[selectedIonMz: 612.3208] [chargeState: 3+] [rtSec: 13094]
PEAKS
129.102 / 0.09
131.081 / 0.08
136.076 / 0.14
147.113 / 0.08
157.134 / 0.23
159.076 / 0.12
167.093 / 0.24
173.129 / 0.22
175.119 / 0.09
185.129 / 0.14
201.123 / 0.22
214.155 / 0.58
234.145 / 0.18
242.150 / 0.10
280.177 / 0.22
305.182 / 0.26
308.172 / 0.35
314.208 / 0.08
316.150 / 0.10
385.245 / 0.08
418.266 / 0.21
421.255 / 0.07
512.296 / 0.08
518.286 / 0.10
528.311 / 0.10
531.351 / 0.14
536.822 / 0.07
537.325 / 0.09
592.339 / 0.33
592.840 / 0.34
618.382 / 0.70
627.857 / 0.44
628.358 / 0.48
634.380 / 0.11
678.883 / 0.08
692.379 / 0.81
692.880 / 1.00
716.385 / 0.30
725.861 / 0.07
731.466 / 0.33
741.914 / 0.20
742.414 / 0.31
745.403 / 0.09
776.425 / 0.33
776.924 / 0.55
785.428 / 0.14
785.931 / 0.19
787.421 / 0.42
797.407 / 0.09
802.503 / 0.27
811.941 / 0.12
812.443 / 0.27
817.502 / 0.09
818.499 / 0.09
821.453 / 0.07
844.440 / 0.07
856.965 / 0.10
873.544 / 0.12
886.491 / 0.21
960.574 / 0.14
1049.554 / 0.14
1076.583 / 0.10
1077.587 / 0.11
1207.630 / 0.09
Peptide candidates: {"ALSID[+57.0215]AGTYVAGFSHLR": "30%", "[+57.0215]-ALSIDAGTYVAGFSHLR": "10%"}
Peak identities (first sequence):
  787.421 y7+
  716.385 y6+
  157.134 a2+
  886.491 y8+
  136.076 imm(Y)
  185.129 b2+
  1049.554 y9+
  1207.630 y11+
  175.119 y1+
  512.296 y4+
  385.245 b4+
  725.861 y13++

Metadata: Sample conditions: organism: Synechococcus; treatment: cyanophage infection. Protease for the digest: trypsin. Which instrument and fragmentation? Q Exactive and HCD.